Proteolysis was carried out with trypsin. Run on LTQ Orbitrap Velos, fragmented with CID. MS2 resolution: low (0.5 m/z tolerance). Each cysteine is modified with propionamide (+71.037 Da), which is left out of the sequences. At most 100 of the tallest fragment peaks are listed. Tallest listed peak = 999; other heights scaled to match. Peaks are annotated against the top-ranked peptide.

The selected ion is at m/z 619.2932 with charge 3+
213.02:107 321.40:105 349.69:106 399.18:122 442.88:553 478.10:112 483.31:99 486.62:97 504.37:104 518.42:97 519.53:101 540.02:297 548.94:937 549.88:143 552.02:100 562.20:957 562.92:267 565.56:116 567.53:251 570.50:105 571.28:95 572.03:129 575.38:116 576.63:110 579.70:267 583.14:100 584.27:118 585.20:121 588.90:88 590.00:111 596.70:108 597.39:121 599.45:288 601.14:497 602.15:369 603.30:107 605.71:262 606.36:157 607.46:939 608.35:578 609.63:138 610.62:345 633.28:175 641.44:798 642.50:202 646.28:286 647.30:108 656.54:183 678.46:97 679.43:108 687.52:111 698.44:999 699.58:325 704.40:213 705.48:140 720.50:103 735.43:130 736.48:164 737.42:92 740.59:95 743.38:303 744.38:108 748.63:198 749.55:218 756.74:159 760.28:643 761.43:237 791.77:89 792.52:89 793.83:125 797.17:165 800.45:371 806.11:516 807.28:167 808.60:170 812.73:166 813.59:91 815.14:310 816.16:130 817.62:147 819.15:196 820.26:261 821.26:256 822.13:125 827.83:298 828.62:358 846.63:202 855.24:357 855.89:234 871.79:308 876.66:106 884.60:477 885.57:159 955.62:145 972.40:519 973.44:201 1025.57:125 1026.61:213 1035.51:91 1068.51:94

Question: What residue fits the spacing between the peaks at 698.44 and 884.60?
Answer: A difference of 186.16 is observed; it matches tryptophan (W), residue mass 186.08.

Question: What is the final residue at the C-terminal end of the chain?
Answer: Lysine, i.e. K.

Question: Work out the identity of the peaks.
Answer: {"y_6": 641.44, "y_7": 698.44, "y_8": 884.60, "y_8++": 442.88, "y_10++": 548.94, "y_12++": 687.52, "b_5": 646.28, "b_6": 760.28, "b_8": 972.40, "b_13++": 749.55, "b_14++": 806.11, "y_15++ or b_15++": 855.24, "y_6 13C": 642.50, "b_5 13C": 647.30, "y_7 13C": 699.58, "b_6 13C": 761.43, "y_8 13C": 885.57, "b_8 13C": 973.44}

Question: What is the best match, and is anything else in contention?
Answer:
#1 FGYDYNPDWGPQGIVK, 99%

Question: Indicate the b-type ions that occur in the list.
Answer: b5, b6, b8, b13 and b14.

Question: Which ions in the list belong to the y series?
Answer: y6, y7, y8, y10 and y12.

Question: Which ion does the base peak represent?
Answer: The ion observed at m/z 698.44 is y_7. It represents the last 7 residues (GPQGIVK), charge 1+.

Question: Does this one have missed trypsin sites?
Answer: Zero missed sites.